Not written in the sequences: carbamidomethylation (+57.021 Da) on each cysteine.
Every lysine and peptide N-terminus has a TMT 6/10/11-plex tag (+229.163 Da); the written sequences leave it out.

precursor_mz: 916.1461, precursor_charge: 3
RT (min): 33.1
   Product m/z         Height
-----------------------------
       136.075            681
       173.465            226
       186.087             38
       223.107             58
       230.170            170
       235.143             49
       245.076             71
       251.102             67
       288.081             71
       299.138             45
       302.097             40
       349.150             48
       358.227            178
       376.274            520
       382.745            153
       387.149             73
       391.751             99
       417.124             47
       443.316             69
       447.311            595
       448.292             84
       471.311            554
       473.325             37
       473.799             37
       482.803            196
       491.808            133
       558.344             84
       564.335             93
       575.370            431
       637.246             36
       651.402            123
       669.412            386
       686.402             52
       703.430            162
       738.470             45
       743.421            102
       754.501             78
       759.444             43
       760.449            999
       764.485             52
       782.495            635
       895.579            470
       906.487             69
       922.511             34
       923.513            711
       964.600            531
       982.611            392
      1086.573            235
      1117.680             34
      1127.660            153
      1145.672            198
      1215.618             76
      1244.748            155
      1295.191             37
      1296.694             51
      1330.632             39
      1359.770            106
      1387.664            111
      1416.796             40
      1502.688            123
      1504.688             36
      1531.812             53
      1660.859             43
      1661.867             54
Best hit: QIPTILSYVDGDEYYGQQAK, probability 99%
PTMs: only the fixed ones | Elemental formula: C119[13C]8H194N26[15N]2O39 | Theoretical neutral mass: 2745.4267 Da | Error: -3.7 ppm | Explained intensity: 87% | Cleavages seen: 18 of 19 | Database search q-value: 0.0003 | Source protein: Putative heat shock protein (CTHT_0008010, G0RZX9) | Organism: Chaetomium thermophilum | Measured neutral mass: 2745.416 Da | Order not fixed by the main ion series: P3-T4
Assigned peaks: 376.27 -> y1; 447.31 -> y2; 575.37 -> y3; 703.43 -> y4; 760.45 -> y5; 923.51 -> y6; 1086.57 -> y7; 1215.62 -> y8; 1330.63 -> y9; 1387.66 -> y10; 1502.69 -> y11; 358.23 -> b1; 471.31 -> b2; 669.41 -> b4; 782.50 -> b5; 895.58 -> b6; 982.61 -> b7; 1145.67 -> b8; 1244.75 -> b9; 1359.77 -> b10; 1416.80 -> b11; 1531.81 -> b12; 1660.86 -> b13; 558.34 -> y3-NH3; 686.40 -> y4-NH3; 743.42 -> y5-NH3; 906.49 -> y6-NH3; 651.40 -> b4-H2O; 764.49 -> b5-H2O; 964.60 -> b7-H2O; 1127.66 -> b8-H2O; 443.32 -> a2; 754.50 -> a5; 1117.68 -> a8; 186.09 -> internal GQ; 223.11 -> internal SY-CO; 245.08 -> internal DE; 251.10 -> internal SY; 288.08 -> internal DGD; 302.10 -> internal GDE; 349.15 -> internal YGQ; 387.15 -> internal VDGD; 417.12 -> internal DGDE; 136.08 -> immonium Y; 230.17 -> intact tag; 1661.87 -> b13 13C

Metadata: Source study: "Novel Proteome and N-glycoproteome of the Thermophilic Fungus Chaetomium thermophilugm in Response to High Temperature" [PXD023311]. Organism(s): Thermochaetoides thermophila. Experimental condition: strain: CGMCC 3.17990; material: mycelium; medium: CCM medium; time: 3 days growth; temperature: 30, 50 and 55 °C mixed in one TMT set; fraction: 1. The enzyme used for digestion was trypsin. MS/MS on Q Exactive Plus, fragmentation by HCD.